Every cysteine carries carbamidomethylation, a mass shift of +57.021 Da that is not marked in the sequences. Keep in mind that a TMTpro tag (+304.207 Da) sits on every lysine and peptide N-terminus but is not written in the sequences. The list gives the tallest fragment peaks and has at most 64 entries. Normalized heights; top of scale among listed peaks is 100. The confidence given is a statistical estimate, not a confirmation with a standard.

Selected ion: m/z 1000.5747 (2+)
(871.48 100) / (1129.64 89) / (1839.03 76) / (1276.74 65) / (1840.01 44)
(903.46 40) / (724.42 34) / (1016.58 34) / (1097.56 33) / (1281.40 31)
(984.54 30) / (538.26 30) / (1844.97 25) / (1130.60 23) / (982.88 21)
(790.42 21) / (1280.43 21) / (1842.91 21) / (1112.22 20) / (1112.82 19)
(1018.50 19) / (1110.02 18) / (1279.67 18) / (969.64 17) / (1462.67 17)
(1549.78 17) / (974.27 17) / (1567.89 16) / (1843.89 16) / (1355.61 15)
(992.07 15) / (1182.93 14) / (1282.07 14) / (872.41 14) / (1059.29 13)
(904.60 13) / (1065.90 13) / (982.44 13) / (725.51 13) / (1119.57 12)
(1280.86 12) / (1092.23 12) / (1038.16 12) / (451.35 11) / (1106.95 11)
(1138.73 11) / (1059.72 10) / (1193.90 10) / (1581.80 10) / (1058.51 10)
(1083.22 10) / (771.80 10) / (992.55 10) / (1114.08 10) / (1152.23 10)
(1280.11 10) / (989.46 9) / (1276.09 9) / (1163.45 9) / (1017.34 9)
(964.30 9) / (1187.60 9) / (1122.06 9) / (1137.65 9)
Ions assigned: y1 = 451.35 | y2 = 538.26 | y3 = 724.42 | y3+i = 725.51 | b4 = 790.42 | y4 = 871.48 | y4+i = 872.41 | b5 = 903.46 | b5+i = 904.60 | y5 = 984.54 | b6 = 1016.58 | y6 = 1097.56 | b7 = 1129.64 | b7+i = 1130.60 | b8 = 1276.74 | b9 = 1462.67 | b10 = 1549.78 | y10 = 1567.89
Peptide candidates:
1) QNNEILIFWSK (prob. 0.99)
Mods: only the fixed ones; Elemental formula: C81[13C]14H148N18[15N]4O24; Calculated mass: 1999.1388 Da; Precursor mass error: -2.0 ppm; Backbone bonds with an ion: 8 of 10; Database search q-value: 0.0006; Taxon: Macaca mulatta; Neutral mass: 1999.135 Da; Residues whose order the peaks leave open: N2-E4

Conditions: The sample material stems from Macaca mulatta. Recorded for this sample: run type: fraction series; material: seminal fluid; mixed conditions: pre-THC, moderate THC, heavy THC and post-discontinuation samples plus pooled reference. The digest was prepared with trypsin. MS/MS acquired on Orbitrap Fusion. Low-resolution MS/MS; allow 0.5 m/z on fragment masses.